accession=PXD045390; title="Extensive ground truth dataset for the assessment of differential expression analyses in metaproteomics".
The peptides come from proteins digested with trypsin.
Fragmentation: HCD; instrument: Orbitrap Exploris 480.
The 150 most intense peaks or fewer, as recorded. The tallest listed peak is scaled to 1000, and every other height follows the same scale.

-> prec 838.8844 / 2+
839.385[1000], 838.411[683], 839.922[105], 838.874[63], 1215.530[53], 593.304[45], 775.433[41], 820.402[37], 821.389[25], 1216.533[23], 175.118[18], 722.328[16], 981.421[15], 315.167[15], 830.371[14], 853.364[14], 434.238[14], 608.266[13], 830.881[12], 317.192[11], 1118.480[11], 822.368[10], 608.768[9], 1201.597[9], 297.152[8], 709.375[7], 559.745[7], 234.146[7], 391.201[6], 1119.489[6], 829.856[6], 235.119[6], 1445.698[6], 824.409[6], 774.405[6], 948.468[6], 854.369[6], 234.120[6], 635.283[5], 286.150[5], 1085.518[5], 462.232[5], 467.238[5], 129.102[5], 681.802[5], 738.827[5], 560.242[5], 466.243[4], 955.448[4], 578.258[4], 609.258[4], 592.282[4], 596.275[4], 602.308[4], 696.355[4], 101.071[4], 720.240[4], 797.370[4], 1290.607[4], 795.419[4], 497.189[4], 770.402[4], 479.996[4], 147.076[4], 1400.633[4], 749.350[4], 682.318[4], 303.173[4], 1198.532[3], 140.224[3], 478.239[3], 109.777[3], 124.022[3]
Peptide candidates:
  LSNFPHQMSGGMSQR, probability 99%
PTMs: none; Calculated monoisotopic mass: 1675.7559 Da; Error: -1.0 ppm; Share of listed intensity explained: 12%; Cleavages seen: 10 of 14; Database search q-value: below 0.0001; Neutral mass: 1675.754 Da
Peak identities: 175.118 y1+, 303.173 y2+, 635.283 y6+, 722.328 y7+, 853.364 y8+, 981.421 y9+, 1118.480 y10+, 559.745 y10++, 1215.530 y11+, 608.266 y11++, 681.802 y12++, 738.827 y13++, 315.167 b3+, 462.232 b4+, 696.355 b6+, 824.409 b7+, 955.448 b8+, 286.150 y2-NH3+, 297.152 b3-H2O+, 434.238 a4+, 830.371 precursor-NH3++, 235.119 internal PH, 101.071 imm Q, 560.242 y10++ isotope, 608.768 y11++ isotope, 854.369 y8+ isotope, 1119.489 y10+ isotope, 1216.533 y11+ isotope